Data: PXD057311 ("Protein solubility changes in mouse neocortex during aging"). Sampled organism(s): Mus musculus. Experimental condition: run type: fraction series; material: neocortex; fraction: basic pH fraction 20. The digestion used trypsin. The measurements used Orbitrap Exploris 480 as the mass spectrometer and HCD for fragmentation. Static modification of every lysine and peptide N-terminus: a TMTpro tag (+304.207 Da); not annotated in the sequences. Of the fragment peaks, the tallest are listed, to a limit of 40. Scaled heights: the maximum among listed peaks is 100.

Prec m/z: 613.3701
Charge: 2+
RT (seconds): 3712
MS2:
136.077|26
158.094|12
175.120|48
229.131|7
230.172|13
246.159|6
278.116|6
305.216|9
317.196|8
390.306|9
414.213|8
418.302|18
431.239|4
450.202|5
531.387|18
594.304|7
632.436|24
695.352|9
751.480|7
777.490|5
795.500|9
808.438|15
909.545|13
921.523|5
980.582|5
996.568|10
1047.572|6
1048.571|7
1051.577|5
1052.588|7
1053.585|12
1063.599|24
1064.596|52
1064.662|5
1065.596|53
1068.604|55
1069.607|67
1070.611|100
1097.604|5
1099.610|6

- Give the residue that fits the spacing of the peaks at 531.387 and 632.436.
  For a gap of 101.049, the match is threonine (T), with residue mass 101.048.

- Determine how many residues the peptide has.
  A total of 8 residues.

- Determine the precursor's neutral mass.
  First m/z − 1.00728, then × 2: 1224.726 Da.

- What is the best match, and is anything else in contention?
  LLTYNAAR - 0.99

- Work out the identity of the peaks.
  175.120  y1
136.077  immonium Y
632.436  b3
531.387  b2
418.302  b1
808.438  y7
909.545  b5
158.094  y1-17
390.306  a1
795.500  b4
305.216  whole tag
695.352  y6
414.213  y4-17
317.196  y3
229.131  y2-17
594.304  y5
246.159  y2
980.582  b6
777.490  b4-18
450.202  int. TYNA
431.239  y4

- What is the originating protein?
  Short/branched chain specific acyl-CoA dehydrogenase, mitochondrial (Acadsb, Q9DBL1), residues 348 to 355.

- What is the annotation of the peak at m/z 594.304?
  The peak at m/z 594.304 belongs to y5, i.e. the last 5 residues (YNAAR), charge 1+.

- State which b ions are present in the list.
  b1, b2, b3, b4, b5 and b6.